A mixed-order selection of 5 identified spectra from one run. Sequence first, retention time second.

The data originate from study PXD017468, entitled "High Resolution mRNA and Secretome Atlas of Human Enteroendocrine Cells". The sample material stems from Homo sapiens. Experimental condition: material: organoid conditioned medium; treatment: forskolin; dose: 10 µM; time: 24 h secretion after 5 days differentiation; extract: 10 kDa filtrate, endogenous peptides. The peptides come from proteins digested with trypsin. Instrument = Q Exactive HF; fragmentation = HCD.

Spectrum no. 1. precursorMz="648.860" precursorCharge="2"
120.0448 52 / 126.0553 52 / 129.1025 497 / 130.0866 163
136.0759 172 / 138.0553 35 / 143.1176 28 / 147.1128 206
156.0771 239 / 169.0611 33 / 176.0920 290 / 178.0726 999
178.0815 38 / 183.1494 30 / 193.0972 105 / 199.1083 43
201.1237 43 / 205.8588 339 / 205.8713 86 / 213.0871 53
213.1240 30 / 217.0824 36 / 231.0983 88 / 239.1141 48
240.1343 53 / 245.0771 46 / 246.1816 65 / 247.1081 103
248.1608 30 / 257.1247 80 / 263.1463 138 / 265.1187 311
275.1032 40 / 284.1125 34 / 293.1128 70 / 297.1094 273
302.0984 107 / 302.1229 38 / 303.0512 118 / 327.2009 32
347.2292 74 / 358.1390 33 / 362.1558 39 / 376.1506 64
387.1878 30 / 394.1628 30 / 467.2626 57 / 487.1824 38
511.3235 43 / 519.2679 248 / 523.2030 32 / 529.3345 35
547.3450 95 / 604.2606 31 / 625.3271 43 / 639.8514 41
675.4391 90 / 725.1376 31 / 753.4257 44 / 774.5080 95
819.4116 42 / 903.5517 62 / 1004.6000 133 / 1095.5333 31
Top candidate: EYTEVKTVTVK
Certainty: 99%
Not ruled out: nothing close
Fragment ions:
120.0448 52 ? / 126.0553 52 ? / 129.1025 497 y1-H2O / 130.0866 163 y1-NH3
136.0759 172 imm(Y) / 138.0553 35 ? / 143.1176 28 ? / 147.1128 206 y1
156.0771 239 ? / 169.0611 33 ? / 176.0920 290 ? / 178.0726 999 ?
178.0815 38 ? / 183.1494 30 ? / 193.0972 105 ? / 199.1083 43 ?
201.1237 43 ? / 205.8588 339 ? / 205.8713 86 ? / 213.0871 53 ?
213.1240 30 ? / 217.0824 36 ? / 231.0983 88 ? / 239.1141 48 ?
240.1343 53 ? / 245.0771 46 ? / 246.1816 65 y2 / 247.1081 103 ?
248.1608 30 ? / 257.1247 80 ? / 263.1463 138 ? / 265.1187 311 a2
275.1032 40 b2-H2O / 284.1125 34 ? / 293.1128 70 b2 / 297.1094 273 ?
302.0984 107 ? / 302.1229 38 ? / 303.0512 118 ? / 327.2009 32 ?
347.2292 74 y3 / 358.1390 33 ? / 362.1558 39 ? / 376.1506 64 b3-H2O
387.1878 30 ? / 394.1628 30 b3 / 467.2626 57 ? / 487.1824 38 ?
511.3235 43 ? / 519.2679 248 ? / 523.2030 32 b4 / 529.3345 35 y5-H2O
547.3450 95 y5 / 604.2606 31 b5-H2O / 625.3271 43 ? / 639.8514 41 precursor-H2O^2
675.4391 90 y6 / 725.1376 31 ? / 753.4257 44 ? / 774.5080 95 y7
819.4116 42 ? / 903.5517 62 y8 / 1004.6000 133 y9 / 1095.5333 31 ?
RT (min): 23.7

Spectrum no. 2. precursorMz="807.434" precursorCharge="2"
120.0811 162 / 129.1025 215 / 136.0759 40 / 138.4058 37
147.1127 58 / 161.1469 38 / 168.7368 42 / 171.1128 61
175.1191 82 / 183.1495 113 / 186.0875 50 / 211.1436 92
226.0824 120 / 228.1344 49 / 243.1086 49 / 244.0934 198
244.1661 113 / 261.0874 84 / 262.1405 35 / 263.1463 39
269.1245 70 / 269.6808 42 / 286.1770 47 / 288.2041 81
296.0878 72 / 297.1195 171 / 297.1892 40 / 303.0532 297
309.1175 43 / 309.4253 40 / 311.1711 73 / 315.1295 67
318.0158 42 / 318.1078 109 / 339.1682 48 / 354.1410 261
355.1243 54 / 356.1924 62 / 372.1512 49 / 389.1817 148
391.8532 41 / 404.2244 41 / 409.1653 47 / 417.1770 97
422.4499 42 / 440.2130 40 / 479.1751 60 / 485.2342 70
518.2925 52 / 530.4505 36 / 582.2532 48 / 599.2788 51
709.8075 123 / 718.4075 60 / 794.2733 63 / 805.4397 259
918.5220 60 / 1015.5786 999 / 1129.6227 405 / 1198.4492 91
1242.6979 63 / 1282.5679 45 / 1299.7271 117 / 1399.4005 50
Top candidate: ENAGLNPISTVTELR
Certainty: 99%
Not ruled out: nothing close
Fragment ions:
120.0811 162 ? / 129.1025 215 ? / 136.0759 40 ? / 138.4058 37 ?
147.1127 58 ? / 161.1469 38 ? / 168.7368 42 ? / 171.1128 61 internal GL
175.1191 82 y1 / 183.1495 113 internal PI-CO / 186.0875 50 internal NA / 211.1436 92 internal PI
226.0824 120 b2-H2O / 228.1344 49 internal LN / 243.1086 49 internal NAG / 244.0934 198 b2
244.1661 113 ? / 261.0874 84 ? / 262.1405 35 ? / 263.1463 39 ?
269.1245 70 ? / 269.6808 42 ? / 286.1770 47 ? / 288.2041 81 y2
296.0878 72 ? / 297.1195 171 b3-H2O / 297.1892 40 ? / 303.0532 297 ?
309.1175 43 ? / 309.4253 40 ? / 311.1711 73 ? / 315.1295 67 b3
318.0158 42 ? / 318.1078 109 ? / 339.1682 48 ? / 354.1410 261 b4-H2O
355.1243 54 b4-NH3 / 356.1924 62 internal NAGL / 372.1512 49 b4 / 389.1817 148 ?
391.8532 41 ? / 404.2244 41 ? / 409.1653 47 ? / 417.1770 97 ?
422.4499 42 ? / 440.2130 40 ? / 479.1751 60 ? / 485.2342 70 b5
518.2925 52 y4 / 530.4505 36 ? / 582.2532 48 b6-NH3 / 599.2788 51 b6
709.8075 123 ? / 718.4075 60 y6 / 794.2733 63 ? / 805.4397 259 y7
918.5220 60 y8 / 1015.5786 999 y9 / 1129.6227 405 y10 / 1198.4492 91 ?
1242.6979 63 y11 / 1282.5679 45 ? / 1299.7271 117 y12 / 1399.4005 50 ?
RT (min): 53.1

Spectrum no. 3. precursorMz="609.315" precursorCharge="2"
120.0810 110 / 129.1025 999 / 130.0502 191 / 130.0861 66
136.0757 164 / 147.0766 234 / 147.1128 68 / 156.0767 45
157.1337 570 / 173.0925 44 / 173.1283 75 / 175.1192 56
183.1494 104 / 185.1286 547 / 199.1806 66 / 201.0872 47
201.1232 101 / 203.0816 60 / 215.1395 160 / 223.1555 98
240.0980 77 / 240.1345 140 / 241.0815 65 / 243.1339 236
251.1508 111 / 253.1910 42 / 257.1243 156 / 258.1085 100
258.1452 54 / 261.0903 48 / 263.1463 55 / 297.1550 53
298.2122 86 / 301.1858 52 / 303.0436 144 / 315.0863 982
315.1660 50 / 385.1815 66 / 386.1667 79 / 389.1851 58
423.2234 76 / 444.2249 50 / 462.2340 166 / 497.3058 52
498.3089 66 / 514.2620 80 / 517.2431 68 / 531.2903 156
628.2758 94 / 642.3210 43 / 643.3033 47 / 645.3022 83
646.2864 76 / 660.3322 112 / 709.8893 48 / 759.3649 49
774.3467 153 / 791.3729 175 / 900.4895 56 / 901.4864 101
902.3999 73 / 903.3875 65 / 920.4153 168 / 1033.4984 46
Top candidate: ALIEMEKQQQ
Certainty: 99%
Not ruled out: nothing close
Fragment ions:
120.0810 110 ? / 129.1025 999 ? / 130.0502 191 y1-NH3 / 130.0861 66 ?
136.0757 164 ? / 147.0766 234 y1 / 147.1128 68 ? / 156.0767 45 ?
157.1337 570 a2 / 173.0925 44 ? / 173.1283 75 ? / 175.1192 56 ?
183.1494 104 ? / 185.1286 547 b2 / 199.1806 66 ? / 201.0872 47 ?
201.1232 101 ? / 203.0816 60 ? / 215.1395 160 ? / 223.1555 98 ?
240.0980 77 ? / 240.1345 140 ? / 241.0815 65 ? / 243.1339 236 ?
251.1508 111 ? / 253.1910 42 ? / 257.1243 156 y2-H2O / 258.1085 100 y2-NH3
258.1452 54 ? / 261.0903 48 ? / 263.1463 55 ? / 297.1550 53 ?
298.2122 86 b3 / 301.1858 52 ? / 303.0436 144 ? / 315.0863 982 ?
315.1660 50 ? / 385.1815 66 y3-H2O / 386.1667 79 y3-NH3 / 389.1851 58 internal MEK
423.2234 76 ? / 444.2249 50 ? / 462.2340 166 ? / 497.3058 52 ?
498.3089 66 ? / 514.2620 80 y4-NH3 / 517.2431 68 internal MEKQ / 531.2903 156 y4
628.2758 94 ? / 642.3210 43 y5-H2O / 643.3033 47 y5-NH3 / 645.3022 83 ?
646.2864 76 ? / 660.3322 112 y5 / 709.8893 48 ? / 759.3649 49 ?
774.3467 153 y6-NH3 / 791.3729 175 y6 / 900.4895 56 ? / 901.4864 101 ?
902.3999 73 y7-H2O / 903.3875 65 y7-NH3 / 920.4153 168 y7 / 1033.4984 46 y8
RT (min): 30.9

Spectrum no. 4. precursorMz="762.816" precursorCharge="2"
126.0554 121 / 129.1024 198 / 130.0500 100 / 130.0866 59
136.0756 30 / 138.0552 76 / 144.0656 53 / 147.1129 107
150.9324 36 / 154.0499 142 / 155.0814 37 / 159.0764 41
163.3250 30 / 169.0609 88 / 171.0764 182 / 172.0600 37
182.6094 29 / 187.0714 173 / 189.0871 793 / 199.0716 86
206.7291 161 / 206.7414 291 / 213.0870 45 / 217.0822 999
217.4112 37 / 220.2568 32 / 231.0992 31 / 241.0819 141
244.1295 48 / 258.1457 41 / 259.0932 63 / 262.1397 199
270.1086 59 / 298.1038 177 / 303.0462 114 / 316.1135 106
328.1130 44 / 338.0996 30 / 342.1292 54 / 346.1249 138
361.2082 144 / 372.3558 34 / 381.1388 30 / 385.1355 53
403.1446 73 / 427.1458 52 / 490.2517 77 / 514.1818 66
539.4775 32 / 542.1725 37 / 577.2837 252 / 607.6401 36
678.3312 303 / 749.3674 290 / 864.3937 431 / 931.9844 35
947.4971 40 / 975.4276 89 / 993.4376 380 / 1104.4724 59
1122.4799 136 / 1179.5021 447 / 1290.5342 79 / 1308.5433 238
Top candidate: SEEGEEDATSEVDK
Certainty: 99%
Not ruled out: nothing close
Fragment ions:
126.0554 121 ? / 129.1024 198 y1-H2O / 130.0500 100 ? / 130.0866 59 y1-NH3
136.0756 30 ? / 138.0552 76 ? / 144.0656 53 ? / 147.1129 107 y1
150.9324 36 ? / 154.0499 142 ? / 155.0814 37 ? / 159.0764 41 internal EG-CO
163.3250 30 ? / 169.0609 88 internal EG-H2O / 171.0764 182 ? / 172.0600 37 ?
182.6094 29 ? / 187.0714 173 internal EG / 189.0871 793 a2 / 199.0716 86 b2-H2O
206.7291 161 ? / 206.7414 291 ? / 213.0870 45 ? / 217.0822 999 b2
217.4112 37 ? / 220.2568 32 ? / 231.0992 31 internal EE-CO / 241.0819 141 internal EE-H2O
244.1295 48 y2-H2O / 258.1457 41 ? / 259.0932 63 internal EE / 262.1397 199 y2
270.1086 59 ? / 298.1038 177 internal EEG-H2O / 303.0462 114 ? / 316.1135 106 internal EEG
328.1130 44 b3-H2O / 338.0996 30 ? / 342.1292 54 ? / 346.1249 138 b3
361.2082 144 y3 / 372.3558 34 ? / 381.1388 30 ? / 385.1355 53 b4-H2O
403.1446 73 b4 / 427.1458 52 ? / 490.2517 77 y4 / 514.1818 66 b5-H2O
539.4775 32 ? / 542.1725 37 ? / 577.2837 252 y5 / 607.6401 36 ?
678.3312 303 y6 / 749.3674 290 y7 / 864.3937 431 y8 / 931.9844 35 ?
947.4971 40 ? / 975.4276 89 y9-H2O / 993.4376 380 y9 / 1104.4724 59 y10-H2O
1122.4799 136 y10 / 1179.5021 447 y11 / 1290.5342 79 y12-H2O / 1308.5433 238 y12
RT (min): 19.2

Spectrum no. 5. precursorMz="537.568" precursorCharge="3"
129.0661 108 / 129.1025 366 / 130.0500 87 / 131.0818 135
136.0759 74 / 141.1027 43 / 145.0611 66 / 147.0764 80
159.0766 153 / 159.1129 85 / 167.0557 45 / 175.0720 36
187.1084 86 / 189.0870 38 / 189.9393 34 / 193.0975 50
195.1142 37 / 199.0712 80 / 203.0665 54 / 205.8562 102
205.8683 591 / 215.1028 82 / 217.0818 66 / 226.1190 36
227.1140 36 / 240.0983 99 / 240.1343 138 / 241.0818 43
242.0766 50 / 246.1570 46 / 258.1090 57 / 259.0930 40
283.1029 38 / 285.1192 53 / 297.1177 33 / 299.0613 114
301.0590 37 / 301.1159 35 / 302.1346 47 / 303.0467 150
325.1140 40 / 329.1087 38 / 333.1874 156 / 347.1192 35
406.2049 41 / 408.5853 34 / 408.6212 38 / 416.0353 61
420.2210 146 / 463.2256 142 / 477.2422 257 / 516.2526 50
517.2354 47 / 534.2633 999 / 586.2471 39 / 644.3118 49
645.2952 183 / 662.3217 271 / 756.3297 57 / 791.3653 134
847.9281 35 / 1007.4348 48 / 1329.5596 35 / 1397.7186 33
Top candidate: ASVDSGSSEEQGGSSRA
Certainty: 99%
Not ruled out: nothing close
Fragment ions:
129.0661 108 ? / 129.1025 366 ? / 130.0500 87 ? / 131.0818 135 a2
136.0759 74 ? / 141.1027 43 ? / 145.0611 66 internal SG / 147.0764 80 internal SS-CO
159.0766 153 b2 / 159.1129 85 internal SV-CO / 167.0557 45 ? / 175.0720 36 internal SS
187.1084 86 internal SV / 189.0870 38 internal SE-CO / 189.9393 34 ? / 193.0975 50 ?
195.1142 37 ? / 199.0712 80 internal SE-H2O / 203.0665 54 internal DS / 205.8562 102 ?
205.8683 591 ? / 215.1028 82 internal VD / 217.0818 66 internal SE / 226.1190 36 ?
227.1140 36 ? / 240.0983 99 internal EQ-H2O / 240.1343 138 b3-H2O / 241.0818 43 internal EE-H2O
242.0766 50 ? / 246.1570 46 y2 / 258.1090 57 internal EQ / 259.0930 40 internal EE
283.1029 38 ? / 285.1192 53 ? / 297.1177 33 ? / 299.0613 114 ?
301.0590 37 ? / 301.1159 35 ? / 302.1346 47 internal SVD / 303.0467 150 ?
325.1140 40 ? / 329.1087 38 ? / 333.1874 156 y3 / 347.1192 35 internal DSGS
406.2049 41 ? / 408.5853 34 ? / 408.6212 38 ? / 416.0353 61 ?
420.2210 146 y4 / 463.2256 142 ? / 477.2422 257 y5 / 516.2526 50 y6-H2O
517.2354 47 ? / 534.2633 999 y6 / 586.2471 39 b7-H2O / 644.3118 49 y7-H2O
645.2952 183 y7-NH3 / 662.3217 271 y7 / 756.3297 57 ? / 791.3653 134 y8
847.9281 35 ? / 1007.4348 48 y10 / 1329.5596 35 ? / 1397.7186 33 ?
RT (min): 16.1